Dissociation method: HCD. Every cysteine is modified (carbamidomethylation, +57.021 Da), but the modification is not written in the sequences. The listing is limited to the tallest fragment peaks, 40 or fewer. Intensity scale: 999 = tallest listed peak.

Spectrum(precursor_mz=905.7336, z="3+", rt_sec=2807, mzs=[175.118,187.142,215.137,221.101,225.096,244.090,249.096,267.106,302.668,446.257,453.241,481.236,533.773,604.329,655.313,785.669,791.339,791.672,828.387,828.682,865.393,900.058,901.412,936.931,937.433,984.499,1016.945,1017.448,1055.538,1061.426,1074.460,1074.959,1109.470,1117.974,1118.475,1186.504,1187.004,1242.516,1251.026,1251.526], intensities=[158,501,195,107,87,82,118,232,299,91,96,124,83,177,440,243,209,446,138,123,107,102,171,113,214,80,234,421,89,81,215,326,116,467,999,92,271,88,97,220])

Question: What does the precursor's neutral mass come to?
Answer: Neutral mass: 2714.179 Da; formula: (m/z − 1.00728) × 3.

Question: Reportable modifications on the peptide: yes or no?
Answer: No.

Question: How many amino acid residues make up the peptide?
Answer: Number of residues: 22.

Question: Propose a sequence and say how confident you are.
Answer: TLEHSDCAFMVDNEAIYDICRR - 99%

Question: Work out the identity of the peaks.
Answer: 175.118 y1, 604.329 y4, 302.668 y4(2+), 533.773 y8(2+), 655.313 y10(2+), 901.412 y14(2+), 936.931 y15(2+), 1016.945 y16(2+), 1074.460 y17(2+), 1117.974 y18(2+), 1186.504 y19(2+), 791.339 y19(3+), 1251.026 y20(2+), 215.137 b2, 481.236 b4, 1061.426 b9, 865.393 y6-NH3, 1109.470 y18-NH3(2+), 1242.516 y20-NH3(2+), 187.142 a2, 453.241 a4, 900.058 prec-NH3(3+), 225.096 internal HS, 244.090 internal NE, 249.096 internal EH-H2O, 267.106 internal EH, 791.672 y19(3+) 13C, 937.433 y15(2+) 13C, 1017.448 y16(2+) 13C, 1074.959 y17(2+) 13C, 1118.475 y18(2+) 13C, 1251.526 y20(2+) 13C